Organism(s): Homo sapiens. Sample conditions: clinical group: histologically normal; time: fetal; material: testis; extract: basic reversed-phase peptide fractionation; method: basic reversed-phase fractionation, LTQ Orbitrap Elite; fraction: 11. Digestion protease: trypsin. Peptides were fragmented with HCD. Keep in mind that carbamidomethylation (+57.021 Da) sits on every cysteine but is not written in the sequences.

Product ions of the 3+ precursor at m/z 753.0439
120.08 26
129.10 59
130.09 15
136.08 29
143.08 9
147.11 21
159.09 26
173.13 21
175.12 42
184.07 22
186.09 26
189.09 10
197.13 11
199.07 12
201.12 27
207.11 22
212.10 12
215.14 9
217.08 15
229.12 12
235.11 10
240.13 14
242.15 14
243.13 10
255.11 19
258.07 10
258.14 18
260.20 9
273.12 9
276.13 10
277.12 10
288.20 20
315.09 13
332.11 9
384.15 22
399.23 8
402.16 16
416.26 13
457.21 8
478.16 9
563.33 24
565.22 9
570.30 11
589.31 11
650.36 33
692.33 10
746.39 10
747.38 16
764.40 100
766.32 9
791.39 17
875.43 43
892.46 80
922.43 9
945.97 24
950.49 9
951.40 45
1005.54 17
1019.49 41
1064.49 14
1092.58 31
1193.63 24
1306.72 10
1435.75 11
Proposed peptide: [+43.0058]-AASEYEKEITSLQNSFQLR
Match confidence: very high
Not ruled out: none in contention
Mods: carbamylation on the N-terminus
Calculated monoisotopic mass: 2256.1022 Da
Precursor error: +3.4 ppm
Explained intensity: 69%
Backbone bonds with an ion: 16 of 18
Protein: Sarcolemmal membrane-associated protein (SLMAP, Q14BN4)
Protein positions: 622-640
Measured neutral mass: 2256.110 Da
Fragment ions:
120.08 26 imm(F)
129.10 59 ?
130.09 15 ?
136.08 29 imm(Y)
143.08 9 ?
147.11 21 ?
159.09 26 ?
173.13 21 internal SL-CO
175.12 42 y1
184.07 22 ?
186.09 26 b2
189.09 10 internal TS
197.13 11 internal IT-H2O
199.07 12 internal SE-H2O
201.12 27 internal SL
207.11 22 internal SF-CO
212.10 12 ?
215.14 9 internal IT
217.08 15 internal SE
229.12 12 ?
235.11 10 internal SF
240.13 14 internal EK-H2O
242.15 14 internal LQ
243.13 10 internal EI
255.11 19 b3-H2O
258.07 10 ?
258.14 18 internal EK
260.20 9 ?
273.12 9 b3
276.13 10 internal FQ
277.12 10 ?
288.20 20 y2
315.09 13 ?
332.11 9 ?
384.15 22 b4-H2O
399.23 8 y3-NH3
402.16 16 b4
416.26 13 y3
457.21 8 ?
478.16 9 ?
563.33 24 y4
565.22 9 b5
570.30 11 ?
589.31 11 ?
650.36 33 y5
692.33 10 ?
746.39 10 y6-H2O
747.38 16 ?
764.40 100 y6
766.32 9 ?
791.39 17 ?
875.43 43 y7-NH3
892.46 80 y7
922.43 9 ?
945.97 24 ?
950.49 9 ?
951.40 45 b8
1005.54 17 y8
1019.49 41 ?
1064.49 14 b9
1092.58 31 y9
1193.63 24 y10
1306.72 10 y11
1435.75 11 y12